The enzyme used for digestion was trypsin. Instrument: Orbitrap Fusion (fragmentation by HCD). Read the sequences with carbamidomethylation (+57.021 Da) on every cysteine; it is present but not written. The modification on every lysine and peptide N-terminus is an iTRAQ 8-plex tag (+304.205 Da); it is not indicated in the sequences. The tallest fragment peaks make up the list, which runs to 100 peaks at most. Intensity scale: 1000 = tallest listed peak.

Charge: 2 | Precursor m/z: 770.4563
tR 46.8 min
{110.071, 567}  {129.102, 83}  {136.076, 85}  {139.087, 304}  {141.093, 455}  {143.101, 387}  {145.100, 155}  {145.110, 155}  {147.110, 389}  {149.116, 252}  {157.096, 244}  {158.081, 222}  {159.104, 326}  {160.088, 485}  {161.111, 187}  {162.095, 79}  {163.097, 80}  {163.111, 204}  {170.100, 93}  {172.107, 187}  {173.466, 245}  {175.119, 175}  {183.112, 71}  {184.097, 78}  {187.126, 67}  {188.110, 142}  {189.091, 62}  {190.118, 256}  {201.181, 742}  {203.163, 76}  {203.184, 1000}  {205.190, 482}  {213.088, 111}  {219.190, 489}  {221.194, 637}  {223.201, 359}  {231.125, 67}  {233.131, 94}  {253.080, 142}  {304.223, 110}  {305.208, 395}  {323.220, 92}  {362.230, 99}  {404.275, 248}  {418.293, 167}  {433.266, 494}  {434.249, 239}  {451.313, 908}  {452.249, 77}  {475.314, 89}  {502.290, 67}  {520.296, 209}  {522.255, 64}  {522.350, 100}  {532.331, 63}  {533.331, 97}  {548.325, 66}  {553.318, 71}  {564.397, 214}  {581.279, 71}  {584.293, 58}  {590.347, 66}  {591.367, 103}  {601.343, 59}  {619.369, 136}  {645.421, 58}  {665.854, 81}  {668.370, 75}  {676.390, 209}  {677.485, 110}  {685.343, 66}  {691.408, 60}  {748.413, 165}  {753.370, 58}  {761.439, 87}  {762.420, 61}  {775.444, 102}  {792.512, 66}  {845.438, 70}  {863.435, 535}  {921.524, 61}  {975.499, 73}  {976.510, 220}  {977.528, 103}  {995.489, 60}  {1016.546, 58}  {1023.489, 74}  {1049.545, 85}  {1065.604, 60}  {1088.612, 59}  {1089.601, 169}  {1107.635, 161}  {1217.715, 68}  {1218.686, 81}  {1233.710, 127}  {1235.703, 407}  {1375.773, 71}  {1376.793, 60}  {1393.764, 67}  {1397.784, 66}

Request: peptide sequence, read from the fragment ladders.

The uncharged mass of the precursor at m/z 770.4563 (2+) is 1538.898 Da.

From a start of water plus a proton (19.018), the y ions read from the C-terminal end:
y1 451.313: +432.295 = K(+304.21)
y2 564.397: +113.084 = L/I
y3 677.485: +113.088 = L/I
y4 792.512: +115.027 = D
Whole peptide (MH+) minus the last y ion: 747.39 = residues left unassigned

b ladder (N-terminus first), start = proton (1.007):
b1 433.266: +432.259 = Q with the terminal +304.21
b2 520.296: +87.030 = S
b3 619.369: +99.073 = V
b4 748.413: +129.044 = E
b5 863.435: +115.022 = D
b6 976.510: +113.075 = L/I
b7 1089.601: +113.091 = L/I
Taking water and the last b ion from MH+ leaves 432.29 = K(+304.21)

Spectrum assigned to QSVEDILK (calc. 1538.913 Da). The ladders do not distinguish L from I.

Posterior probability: 99%
Ion assignments: 451.31 (y1); 564.40 (y2); 677.49 (y3); 792.51 (y4); 1107.64 (y7); 433.27 (b1); 520.30 (b2); 619.37 (b3); 748.41 (b4); 863.44 (b5); 976.51 (b6); 1089.60 (b7); 502.29 (b2-H2O); 845.44 (b5-H2O); 591.37 (a3); 761.44 (p-H2O++); 305.21 (tag ion)